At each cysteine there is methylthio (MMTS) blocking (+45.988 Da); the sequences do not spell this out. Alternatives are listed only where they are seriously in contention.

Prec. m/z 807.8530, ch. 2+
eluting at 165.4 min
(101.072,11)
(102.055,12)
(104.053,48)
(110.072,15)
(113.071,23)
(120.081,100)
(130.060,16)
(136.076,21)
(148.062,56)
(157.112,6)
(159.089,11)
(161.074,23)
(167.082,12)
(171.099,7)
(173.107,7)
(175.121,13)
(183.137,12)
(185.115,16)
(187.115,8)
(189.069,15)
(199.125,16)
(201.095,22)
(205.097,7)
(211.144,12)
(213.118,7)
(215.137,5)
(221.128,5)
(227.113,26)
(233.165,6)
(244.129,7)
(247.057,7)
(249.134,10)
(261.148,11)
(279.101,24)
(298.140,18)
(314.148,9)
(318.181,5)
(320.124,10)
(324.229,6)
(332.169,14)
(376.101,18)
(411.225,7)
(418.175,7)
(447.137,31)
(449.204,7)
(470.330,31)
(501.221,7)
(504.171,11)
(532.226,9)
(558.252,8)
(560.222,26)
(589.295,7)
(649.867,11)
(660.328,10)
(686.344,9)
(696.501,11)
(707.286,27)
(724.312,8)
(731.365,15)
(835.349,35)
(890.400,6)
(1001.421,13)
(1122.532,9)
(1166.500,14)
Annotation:
101.072,immonium Q
102.055,immonium E
104.053,immonium M
120.081,immonium F
148.062,y1+
161.074,int(GM-CO)
189.069,int(GM)
247.057,b2+
279.101,y2+
298.140,int(PEA)
318.181,int(FLG)
376.101,b3+
411.225,int(PEAL)
447.137,b4+
449.204,y4+
532.226,a5+
560.222,b5+
707.286,b6+
835.349,b7+
890.400,y8-H2O+
1001.421,b9-H2O+
1166.500,b10+
Best hit: CPEALFQPSFLGME (confidence 50%); CPEAIFQPSFLGME (confidence 50%)
Leucine and isoleucine cannot be told apart here.
Observed mass: 1613.691 Da

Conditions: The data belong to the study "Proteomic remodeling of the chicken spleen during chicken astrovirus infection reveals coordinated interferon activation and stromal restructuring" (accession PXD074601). Species of origin: Gallus gallus. Experimental condition: strain: specific-pathogen-free White Leghorn; material: spleen; time: 4 days post-infection. The enzyme used for digestion was trypsin. These spectra were measured on Q Exactive.